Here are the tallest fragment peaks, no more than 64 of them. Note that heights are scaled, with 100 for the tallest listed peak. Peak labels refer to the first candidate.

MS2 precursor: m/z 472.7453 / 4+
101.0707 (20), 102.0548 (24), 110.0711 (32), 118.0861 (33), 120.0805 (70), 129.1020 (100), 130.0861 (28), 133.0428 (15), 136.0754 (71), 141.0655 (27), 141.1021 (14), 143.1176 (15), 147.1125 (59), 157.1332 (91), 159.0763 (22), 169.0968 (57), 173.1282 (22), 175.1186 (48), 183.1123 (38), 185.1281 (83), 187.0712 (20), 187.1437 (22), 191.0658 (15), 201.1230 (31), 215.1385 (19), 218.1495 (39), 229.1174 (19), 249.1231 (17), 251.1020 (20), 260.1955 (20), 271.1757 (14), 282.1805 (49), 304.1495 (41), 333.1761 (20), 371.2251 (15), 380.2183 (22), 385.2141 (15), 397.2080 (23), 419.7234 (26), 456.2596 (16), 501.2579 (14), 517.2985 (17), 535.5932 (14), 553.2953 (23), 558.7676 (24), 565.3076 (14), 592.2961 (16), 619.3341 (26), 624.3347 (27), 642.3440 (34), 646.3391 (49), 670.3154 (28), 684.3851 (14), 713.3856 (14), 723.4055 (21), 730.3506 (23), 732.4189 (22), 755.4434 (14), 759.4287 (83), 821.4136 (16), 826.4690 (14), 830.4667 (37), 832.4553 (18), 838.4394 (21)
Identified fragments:
* 147.1125 = y1 +K
* 218.1495 = y2 +A
* 333.1761 = y3 +N[+0.9840]
* 624.3347 = y5 +YK
* 723.4055 = y6 +V
* 535.5932 = y14(3+)
* 592.2961 = y16(3+) +GI
* 565.3076 = b6
* 129.1020 = y1-18
* 130.0861 = y1-17
* 201.1230 = y2-17
* 143.1176 = a2
* 102.0548 = E immonium
* 110.0711 = H immonium
* 133.0428 = C(cam) immonium
* 136.0754 = Y immonium
Proposed peptide: LGIHGSPTC[+57.0215]ELVYKN[+0.9840]AK (98%)
Chemical formula: C83H134N22O26S
Theoretical neutral mass: 1886.9560 Da
Error: -2.1 ppm
Explained intensity: 27%
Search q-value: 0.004
Residues the ladder does not order: G2-I3, H4-S6, P7-L11, Y13-K14

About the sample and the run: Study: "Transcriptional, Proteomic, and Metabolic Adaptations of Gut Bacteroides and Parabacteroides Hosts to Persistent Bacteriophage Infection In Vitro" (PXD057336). Digested with trypsin. Acquisition: HCD on Orbitrap Exploris 480.